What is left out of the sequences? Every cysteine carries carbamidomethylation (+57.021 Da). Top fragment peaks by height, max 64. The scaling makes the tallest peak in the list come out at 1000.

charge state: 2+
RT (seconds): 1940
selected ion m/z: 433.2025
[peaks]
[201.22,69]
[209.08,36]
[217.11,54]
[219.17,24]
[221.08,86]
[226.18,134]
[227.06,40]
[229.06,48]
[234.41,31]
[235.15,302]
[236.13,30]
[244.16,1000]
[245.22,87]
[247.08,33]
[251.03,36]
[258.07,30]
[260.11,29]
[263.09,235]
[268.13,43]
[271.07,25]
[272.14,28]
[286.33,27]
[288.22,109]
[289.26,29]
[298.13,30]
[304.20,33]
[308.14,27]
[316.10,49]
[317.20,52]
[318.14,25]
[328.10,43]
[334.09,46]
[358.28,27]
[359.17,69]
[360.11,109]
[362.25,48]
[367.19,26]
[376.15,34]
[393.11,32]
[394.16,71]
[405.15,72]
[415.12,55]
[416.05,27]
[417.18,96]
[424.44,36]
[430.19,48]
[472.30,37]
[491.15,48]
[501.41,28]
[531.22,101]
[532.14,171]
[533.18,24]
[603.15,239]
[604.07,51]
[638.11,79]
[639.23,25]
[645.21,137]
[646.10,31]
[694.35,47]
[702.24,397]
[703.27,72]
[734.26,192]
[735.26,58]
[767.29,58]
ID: MMMIDPK, 0.99
Modifications: none | Monoisotopic mass: 864.3908 Da | Matched intensity: 39% | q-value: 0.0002 | From protein: DNA translocase SpoIIIE (spoIIIE, P21458) | Precursor neutral mass: 864.390 Da | Order not fixed by the main ion series: P6-K7
Fragment ions:
* 226.18 = y2-H2O
* 235.15 = a2
* 244.16 = y2
* 263.09 = b2
* 359.17 = y3
* 376.15 = b3-H2O
* 394.16 = b3
* 472.30 = y4
* 734.26 = y6
* 735.26 = y6 isotope

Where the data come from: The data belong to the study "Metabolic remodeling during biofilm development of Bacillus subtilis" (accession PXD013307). Sample source (organism): Bacillus subtilis subsp. subtilis NCIB 3610 = ATCC 6051 = DSM 10. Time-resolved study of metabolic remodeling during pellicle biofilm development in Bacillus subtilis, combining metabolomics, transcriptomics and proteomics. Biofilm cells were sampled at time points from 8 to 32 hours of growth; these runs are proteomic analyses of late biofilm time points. Cleaved with trypsin. Fragmentation type: HCD. The fragment scans are low resolution (about ±0.5 m/z).